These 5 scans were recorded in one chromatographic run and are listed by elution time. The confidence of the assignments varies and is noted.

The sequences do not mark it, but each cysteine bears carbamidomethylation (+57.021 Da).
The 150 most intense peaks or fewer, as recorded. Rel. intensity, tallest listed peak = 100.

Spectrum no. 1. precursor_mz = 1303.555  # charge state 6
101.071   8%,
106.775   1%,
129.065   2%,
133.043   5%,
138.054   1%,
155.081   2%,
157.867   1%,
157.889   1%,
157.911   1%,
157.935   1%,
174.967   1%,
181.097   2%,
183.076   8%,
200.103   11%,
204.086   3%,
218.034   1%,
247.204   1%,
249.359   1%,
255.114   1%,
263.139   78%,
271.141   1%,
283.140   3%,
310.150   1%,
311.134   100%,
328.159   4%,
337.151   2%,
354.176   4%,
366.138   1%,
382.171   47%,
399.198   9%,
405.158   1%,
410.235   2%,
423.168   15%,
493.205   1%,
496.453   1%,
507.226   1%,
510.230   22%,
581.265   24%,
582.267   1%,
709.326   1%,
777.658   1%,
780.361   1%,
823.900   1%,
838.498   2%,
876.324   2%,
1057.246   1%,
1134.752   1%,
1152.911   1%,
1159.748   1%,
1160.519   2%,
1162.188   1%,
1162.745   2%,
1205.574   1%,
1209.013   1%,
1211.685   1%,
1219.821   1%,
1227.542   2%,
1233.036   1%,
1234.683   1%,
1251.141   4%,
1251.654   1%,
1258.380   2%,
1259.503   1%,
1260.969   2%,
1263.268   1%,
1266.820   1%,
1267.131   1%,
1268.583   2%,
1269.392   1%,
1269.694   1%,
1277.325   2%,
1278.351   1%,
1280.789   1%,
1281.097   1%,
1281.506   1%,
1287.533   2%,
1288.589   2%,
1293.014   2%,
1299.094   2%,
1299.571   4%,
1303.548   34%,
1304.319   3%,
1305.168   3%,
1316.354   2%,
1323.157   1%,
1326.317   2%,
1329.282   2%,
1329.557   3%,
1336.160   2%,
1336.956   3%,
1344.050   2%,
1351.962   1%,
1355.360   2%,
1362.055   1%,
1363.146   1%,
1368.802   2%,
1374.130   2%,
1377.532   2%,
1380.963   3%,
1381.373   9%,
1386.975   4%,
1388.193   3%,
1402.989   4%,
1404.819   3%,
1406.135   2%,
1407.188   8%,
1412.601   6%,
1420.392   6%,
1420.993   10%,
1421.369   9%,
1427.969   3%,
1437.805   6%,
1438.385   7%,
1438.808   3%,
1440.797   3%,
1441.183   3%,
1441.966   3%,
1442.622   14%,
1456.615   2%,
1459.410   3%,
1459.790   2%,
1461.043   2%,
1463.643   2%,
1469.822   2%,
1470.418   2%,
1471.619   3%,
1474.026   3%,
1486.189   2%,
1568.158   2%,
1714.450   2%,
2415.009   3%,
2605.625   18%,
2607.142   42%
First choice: none found

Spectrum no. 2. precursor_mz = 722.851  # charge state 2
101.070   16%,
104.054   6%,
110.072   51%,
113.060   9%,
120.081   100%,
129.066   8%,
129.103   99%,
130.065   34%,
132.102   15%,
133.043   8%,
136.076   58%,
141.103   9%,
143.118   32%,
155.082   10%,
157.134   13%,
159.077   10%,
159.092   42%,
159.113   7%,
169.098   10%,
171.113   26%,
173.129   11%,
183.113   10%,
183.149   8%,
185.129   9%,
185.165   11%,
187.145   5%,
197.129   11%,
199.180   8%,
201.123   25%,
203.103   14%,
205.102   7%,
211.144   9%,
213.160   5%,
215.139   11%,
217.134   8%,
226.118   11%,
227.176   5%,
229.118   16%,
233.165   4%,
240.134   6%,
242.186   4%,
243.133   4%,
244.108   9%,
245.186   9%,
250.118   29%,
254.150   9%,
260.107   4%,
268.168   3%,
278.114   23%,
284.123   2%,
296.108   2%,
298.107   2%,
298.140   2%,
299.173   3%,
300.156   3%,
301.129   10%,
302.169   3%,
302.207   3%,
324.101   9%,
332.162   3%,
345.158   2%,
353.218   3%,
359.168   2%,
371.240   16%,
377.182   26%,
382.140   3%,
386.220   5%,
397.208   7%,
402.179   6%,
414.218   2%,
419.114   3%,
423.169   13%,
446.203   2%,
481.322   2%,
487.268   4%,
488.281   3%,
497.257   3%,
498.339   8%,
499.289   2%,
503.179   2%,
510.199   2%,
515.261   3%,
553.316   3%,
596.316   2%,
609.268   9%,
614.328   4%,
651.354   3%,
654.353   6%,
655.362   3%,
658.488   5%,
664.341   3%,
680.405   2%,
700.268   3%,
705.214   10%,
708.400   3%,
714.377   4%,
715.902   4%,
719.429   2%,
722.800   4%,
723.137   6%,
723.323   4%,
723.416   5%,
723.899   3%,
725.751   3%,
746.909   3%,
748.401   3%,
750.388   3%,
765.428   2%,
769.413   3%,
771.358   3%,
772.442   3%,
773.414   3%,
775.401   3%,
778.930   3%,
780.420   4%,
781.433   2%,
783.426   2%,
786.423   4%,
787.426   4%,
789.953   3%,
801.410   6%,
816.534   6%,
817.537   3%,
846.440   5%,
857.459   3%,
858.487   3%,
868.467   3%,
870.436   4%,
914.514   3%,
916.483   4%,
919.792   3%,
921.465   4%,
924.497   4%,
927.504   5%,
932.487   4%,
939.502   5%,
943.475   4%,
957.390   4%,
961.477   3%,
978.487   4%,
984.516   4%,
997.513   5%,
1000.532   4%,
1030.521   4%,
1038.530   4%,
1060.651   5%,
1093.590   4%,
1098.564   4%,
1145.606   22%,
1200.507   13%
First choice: NYVCYVTGWGLL, probability 0.90
Calculated monoisotopic mass: 1443.6857 Da
Backbone bonds with an ion: 7 of 11
Species: Mus musculus
Matched peaks: immonium Y (136.076); immonium W (159.092); a2 (250.118); b3 (377.182); b2 (278.114); y1 (132.102); b10 (1200.507); y2 (245.186); immonium C(cam) (133.043); y2-H2O (227.176); b2-H2O (260.107); b5 (700.268); y3 (302.207); y4 (488.281); b3-H2O (359.168)

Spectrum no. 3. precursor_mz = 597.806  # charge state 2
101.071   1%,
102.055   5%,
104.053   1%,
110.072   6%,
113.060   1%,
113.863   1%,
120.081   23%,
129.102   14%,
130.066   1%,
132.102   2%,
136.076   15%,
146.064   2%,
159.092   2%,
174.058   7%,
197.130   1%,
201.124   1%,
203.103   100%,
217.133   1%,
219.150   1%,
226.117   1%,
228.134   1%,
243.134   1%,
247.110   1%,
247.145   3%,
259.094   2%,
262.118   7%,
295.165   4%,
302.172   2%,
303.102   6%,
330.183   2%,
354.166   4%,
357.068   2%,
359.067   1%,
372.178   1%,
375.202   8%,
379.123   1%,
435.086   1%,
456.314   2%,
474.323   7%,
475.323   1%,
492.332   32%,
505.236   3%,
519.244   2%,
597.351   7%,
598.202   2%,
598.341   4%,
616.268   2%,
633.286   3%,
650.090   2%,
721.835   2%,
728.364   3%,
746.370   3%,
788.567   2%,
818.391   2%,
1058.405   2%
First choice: EEIFNIFVPS, probability 0.98
Calculated monoisotopic mass: 1193.5968 Da
Backbone bonds with an ion: 7 of 9
Species: Mus musculus
Matched peaks: y2 (203.103); immonium F (120.081); int(IFN) (375.202); int(FN) (262.118); a1 (102.055); b3-H2O (354.166); b6 (746.370); b5 (633.286); b6-H2O (728.364); int(FV) (247.145); y3 (302.172); b4 (519.244); b2 (259.094); b5-NH3 (616.268); b3 (372.178); int(NI) (228.134); int(VP) (197.130); int(EI) (243.134); int(FV-CO) (219.150)

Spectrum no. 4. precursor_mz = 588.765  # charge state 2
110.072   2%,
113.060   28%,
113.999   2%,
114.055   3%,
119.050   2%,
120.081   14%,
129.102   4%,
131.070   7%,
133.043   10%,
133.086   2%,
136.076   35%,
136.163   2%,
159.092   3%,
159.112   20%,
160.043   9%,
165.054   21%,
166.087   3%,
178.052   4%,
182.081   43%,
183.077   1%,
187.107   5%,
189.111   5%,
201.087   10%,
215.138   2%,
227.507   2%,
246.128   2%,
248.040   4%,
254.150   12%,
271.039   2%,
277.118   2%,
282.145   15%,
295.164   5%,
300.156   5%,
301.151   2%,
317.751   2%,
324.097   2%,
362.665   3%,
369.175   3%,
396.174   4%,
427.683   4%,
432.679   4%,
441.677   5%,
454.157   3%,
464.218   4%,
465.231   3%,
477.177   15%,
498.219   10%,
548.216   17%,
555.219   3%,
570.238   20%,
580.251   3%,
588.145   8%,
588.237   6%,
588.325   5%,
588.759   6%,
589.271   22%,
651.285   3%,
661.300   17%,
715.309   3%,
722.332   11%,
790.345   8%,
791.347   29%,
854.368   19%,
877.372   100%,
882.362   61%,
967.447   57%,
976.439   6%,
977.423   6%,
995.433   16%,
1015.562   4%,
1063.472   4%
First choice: EAVSEIQGPCS, probability 0.80
Matched peaks: y8 (877.372); y6 (661.300); y5 (548.216); b3-H2O (282.145); immonium C(cam) (133.043); b2 (201.087); b5-H2O (498.219); y7 (790.345); y9 (976.439); b3 (300.156); p-NH3++ (580.251); b4-H2O (369.175); b2-H2O (183.077)

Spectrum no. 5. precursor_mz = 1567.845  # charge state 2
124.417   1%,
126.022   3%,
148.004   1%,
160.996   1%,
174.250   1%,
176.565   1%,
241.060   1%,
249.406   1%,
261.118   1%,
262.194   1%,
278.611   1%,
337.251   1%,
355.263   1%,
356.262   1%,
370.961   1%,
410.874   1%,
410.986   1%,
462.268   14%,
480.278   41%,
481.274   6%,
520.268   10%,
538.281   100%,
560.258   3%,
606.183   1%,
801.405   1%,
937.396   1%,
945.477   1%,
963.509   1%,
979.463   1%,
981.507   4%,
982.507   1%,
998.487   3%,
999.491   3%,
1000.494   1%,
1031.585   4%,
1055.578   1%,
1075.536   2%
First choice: unknown

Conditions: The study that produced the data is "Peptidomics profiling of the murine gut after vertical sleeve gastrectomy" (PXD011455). Material from Mus musculus was analysed. Recorded for this sample: extract: 80% acetonitrile supernatant, HLB solid phase extraction, reduced and alkylated peptides. Data were acquired on peptides that had not been treated with a protease. For these measurements the instrument was Q Exactive.